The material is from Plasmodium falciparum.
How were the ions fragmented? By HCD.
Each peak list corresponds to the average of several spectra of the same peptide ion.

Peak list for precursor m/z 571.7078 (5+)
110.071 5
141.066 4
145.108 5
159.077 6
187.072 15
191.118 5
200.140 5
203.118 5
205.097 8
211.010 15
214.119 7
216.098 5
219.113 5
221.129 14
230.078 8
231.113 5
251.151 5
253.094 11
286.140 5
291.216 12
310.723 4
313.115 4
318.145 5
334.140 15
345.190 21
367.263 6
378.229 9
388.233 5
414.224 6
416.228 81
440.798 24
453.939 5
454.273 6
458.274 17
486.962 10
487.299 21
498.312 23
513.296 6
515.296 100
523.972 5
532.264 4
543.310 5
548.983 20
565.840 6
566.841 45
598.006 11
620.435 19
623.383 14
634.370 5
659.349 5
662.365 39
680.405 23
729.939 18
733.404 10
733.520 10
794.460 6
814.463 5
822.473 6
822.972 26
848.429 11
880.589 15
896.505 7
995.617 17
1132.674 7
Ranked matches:
1) [+144.1021]-AEAVFADNTFGEVNLHDFIGK[+144.1021]K[+144.1021]: near certain, 99%
Modified residues: an iTRAQ 4-plex tag on the N-terminus, an iTRAQ 4-plex tag on K21 and an iTRAQ 4-plex tag on K22; Intensity explained: 86%; Order not shown by the fragments: A1-E2, N8-T9, G20-K21
Peaks accounted for:
y1: 291.216
y3: 620.435
y3++: 310.723
y4: 733.520
y4++: 367.263
y5: 880.589
y5++: 440.798
y6: 995.617
y6++: 498.312
y7: 1132.674
y7++: 566.841
y7+++: 378.229
y8++: 623.383
y9++: 680.405
y9+++: 453.939
y10++: 729.939
y10+++: 486.962
y11++: 794.460
y12++: 822.972
y12+++: 548.983
y13++: 896.505
y13+++: 598.006
b2: 345.190
b3: 416.228
b4: 515.296
b5: 662.365
b6: 733.404
b7: 848.429
y12-NH3++: 814.463
a3: 388.233
a4: 487.299
a5: 634.370
internal-AD-CO: 159.077
internal-AD: 187.072
internal-FA-CO: 191.118
internal-FG: 205.097
internal-VN: 214.119
internal-NT: 216.098
internal-FA: 219.113
internal-DN: 230.078
internal-LH: 251.151
internal-HD: 253.094
internal-GEV: 286.140
internal-FAD: 334.140
imm H: 110.071
whole tag: 145.108
y9+++ isotope: 454.273